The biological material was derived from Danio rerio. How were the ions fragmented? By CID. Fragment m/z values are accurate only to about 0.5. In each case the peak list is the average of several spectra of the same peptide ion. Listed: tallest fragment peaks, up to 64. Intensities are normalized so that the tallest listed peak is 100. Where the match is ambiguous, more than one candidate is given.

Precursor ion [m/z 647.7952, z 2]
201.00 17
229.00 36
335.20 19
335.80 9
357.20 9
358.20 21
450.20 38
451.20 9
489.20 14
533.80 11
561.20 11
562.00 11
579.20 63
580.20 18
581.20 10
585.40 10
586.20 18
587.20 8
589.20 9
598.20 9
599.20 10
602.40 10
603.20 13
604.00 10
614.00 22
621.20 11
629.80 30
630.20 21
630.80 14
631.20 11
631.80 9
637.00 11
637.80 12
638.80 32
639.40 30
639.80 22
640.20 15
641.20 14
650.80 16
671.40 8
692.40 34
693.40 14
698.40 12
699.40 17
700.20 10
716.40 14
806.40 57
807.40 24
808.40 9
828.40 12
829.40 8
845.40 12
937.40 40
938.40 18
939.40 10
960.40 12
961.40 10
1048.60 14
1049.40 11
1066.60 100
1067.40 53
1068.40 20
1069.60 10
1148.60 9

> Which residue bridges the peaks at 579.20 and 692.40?
Between the peaks lies a gap of 113.20, matching leucine or isoleucine (L/I), for which the residue mass is 113.08.

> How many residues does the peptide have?
The peptide is 11 residues long.

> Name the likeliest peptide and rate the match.
VEEMNLEDSTK
Certainty: 99%

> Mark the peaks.
335.20 = y3 +STK, 450.20 = y4 +D, 579.20 = y5 +E, 692.40 = y6 +L, 806.40 = y7 +N, 937.40 = y8 +M, 1066.60 = y9 +E, 533.80 = y9++, 229.00 = b2 +VE, 358.20 = b3 +E, 489.20 = b4 +M, 603.20 = b5 +N, 716.40 = b6 +L, 845.40 = b7 +E, 960.40 = b8 +D, 1148.60 = b10 +ST, 586.20 = b5-NH3, 698.40 = b6-H2O, 699.40 = b6-NH3, 828.40 = b7-NH3, 638.80 = p-H2O++, 451.20 = y4 M+1, 580.20 = y5 M+1, 587.20 = b5-NH3 M+1, 693.40 = y6 M+1, 807.40 = y7 M+1, 829.40 = b7-NH3 M+1, 938.40 = y8 M+1, 1067.40 = y9 M+1

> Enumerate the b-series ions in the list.
b2, b3, b4, b5, b6, b7, b8 and b10.

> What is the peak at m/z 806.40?
The signal at m/z 806.40 corresponds to y7, namely the last 7 residues (NLEDSTK), charge 1+.

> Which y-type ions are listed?
y3, y4, y5, y6, y7, y8 and y9.